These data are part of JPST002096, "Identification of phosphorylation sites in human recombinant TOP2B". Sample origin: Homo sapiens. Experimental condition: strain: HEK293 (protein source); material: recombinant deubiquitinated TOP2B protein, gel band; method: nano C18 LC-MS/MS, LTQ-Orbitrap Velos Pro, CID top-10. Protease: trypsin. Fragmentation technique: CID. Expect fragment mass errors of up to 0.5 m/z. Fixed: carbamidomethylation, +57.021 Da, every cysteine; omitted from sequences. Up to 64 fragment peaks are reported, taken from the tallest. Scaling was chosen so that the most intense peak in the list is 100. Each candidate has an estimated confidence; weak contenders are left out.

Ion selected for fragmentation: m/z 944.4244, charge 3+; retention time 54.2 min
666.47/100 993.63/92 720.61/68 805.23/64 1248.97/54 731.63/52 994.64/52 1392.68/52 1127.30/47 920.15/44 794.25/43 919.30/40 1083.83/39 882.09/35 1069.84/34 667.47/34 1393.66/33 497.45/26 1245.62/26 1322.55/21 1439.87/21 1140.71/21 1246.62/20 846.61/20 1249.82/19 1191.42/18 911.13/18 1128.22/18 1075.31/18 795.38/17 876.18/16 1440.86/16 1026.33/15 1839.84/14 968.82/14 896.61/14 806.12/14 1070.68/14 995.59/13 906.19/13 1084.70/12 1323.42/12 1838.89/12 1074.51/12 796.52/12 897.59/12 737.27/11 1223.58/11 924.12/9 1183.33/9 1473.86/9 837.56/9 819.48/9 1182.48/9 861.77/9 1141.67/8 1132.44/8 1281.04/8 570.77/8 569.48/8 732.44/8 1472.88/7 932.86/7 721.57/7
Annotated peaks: {"569.48": "y5", "666.47": "y6 +P", "896.61": "y8 +TE", "993.63": "y9 +P", "497.45": "y9++", "1140.71": "y10 +F", "1439.87": "y13 +PSD", "720.61": "y13++", "794.25": "y14++ +F", "919.30": "y16++ +D(+21.98)I", "1026.33": "y18++ +DV", "1069.84": "y19++ +S", "1127.30": "y20++ +D", "1191.42": "y21++ +Q", "1248.97": "y22++ +D", "1322.55": "y23++ +F", "1132.44": "b10", "1245.62": "b11 +I", "1392.68": "b12 +F", "846.61": "b15++ +PSD", "1838.89": "b16 +F", "920.15": "b16++", "1083.83": "b19++ +PTE", "1281.04": "b23++", "837.56": "b15-H2O++", "911.13": "b16-H2O++", "1074.51": "b19-H2O++", "968.82": "y17++ or b17++", "667.47": "y6 M+1", "994.64": "y9 M+1", "1141.67": "y10 M+1", "1246.62": "b11 M+1", "1393.66": "b12 M+1", "1440.86": "y13 M+1", "1839.84": "b16 M+1"}
Top hit: TSFDQDSDVDIFPSDFPTEPPSLPR, carrying a sodium ion in place of a proton (+21.982 Da) at an undetermined site (0.90)
Protein match: DNA topoisomerase 2-beta (TOP2B, Q02880)
Protein's organism: Homo sapiens